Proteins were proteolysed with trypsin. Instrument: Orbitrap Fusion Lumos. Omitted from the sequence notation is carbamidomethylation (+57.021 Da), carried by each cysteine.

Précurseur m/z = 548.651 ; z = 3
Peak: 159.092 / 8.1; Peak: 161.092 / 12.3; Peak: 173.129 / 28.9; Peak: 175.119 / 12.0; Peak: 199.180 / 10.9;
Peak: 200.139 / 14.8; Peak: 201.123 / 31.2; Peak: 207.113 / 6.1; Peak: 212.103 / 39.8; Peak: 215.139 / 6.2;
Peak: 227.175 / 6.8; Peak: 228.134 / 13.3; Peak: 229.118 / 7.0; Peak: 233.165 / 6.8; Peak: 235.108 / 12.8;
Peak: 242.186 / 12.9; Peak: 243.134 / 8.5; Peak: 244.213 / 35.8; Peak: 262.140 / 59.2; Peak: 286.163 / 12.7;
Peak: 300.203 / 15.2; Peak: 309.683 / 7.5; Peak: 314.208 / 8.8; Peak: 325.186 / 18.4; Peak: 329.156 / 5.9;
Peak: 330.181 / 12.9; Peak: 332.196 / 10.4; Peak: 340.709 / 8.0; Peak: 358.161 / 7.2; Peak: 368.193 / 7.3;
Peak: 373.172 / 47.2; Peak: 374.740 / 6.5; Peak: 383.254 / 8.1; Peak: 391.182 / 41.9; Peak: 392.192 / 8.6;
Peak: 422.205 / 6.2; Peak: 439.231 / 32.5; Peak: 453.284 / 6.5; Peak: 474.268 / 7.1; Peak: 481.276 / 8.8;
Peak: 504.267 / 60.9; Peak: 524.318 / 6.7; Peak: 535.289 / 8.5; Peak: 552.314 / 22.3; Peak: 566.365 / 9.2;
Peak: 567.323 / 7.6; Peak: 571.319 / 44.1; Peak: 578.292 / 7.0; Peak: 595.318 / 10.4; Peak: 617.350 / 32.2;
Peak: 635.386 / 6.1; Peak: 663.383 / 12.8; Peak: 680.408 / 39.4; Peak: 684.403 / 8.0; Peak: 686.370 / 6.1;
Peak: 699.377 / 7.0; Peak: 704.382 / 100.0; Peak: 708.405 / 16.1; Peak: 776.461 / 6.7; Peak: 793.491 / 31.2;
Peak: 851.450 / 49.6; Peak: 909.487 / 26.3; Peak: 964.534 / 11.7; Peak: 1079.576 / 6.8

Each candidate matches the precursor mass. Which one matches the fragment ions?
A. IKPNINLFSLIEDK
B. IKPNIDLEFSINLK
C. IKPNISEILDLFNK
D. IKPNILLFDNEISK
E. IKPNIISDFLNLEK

IKPNINLFSLIEDK, option A.

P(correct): 0.99
Peak labels:
| m/z | ion |
|---|---|
| 173.129 | int. SL-CO |
| 199.180 | int. LI-CO |
| 200.139 | int. NI-CO |
| 201.123 | int. SL |
| 207.113 | int. FS-CO |
| 212.103 | int. PN |
| 215.139 | int. IE-CO |
| 227.175 | int. LI |
| 228.134 | int. NI |
| 235.108 | int. FS |
| 242.186 | b2+ |
| 243.134 | int. IE |
| 262.140 | y2+ |
| 314.208 | int. SLI |
| 325.186 | int. PNI |
| 332.196 | b6-NH3++ |
| 340.709 | b6++ |
| 358.161 | int. IED |
| 373.172 | y3-H2O+ |
| 391.182 | y3+ |
| 439.231 | int. PNIN |
| 453.284 | b4+ |
| 504.267 | y4+ |
| 552.314 | int. PNINL |
| 566.365 | b5+ |
| 617.350 | y5+ |
| 663.383 | b6-NH3+ |
| 680.408 | b6+ |
| 686.370 | y6-H2O+ |
| 699.377 | int. PNINLF |
| 704.382 | y6+ |
| 776.461 | b7-NH3+ |
| 793.491 | b7+ |
| 851.450 | y7+ |
| 964.534 | y8+ |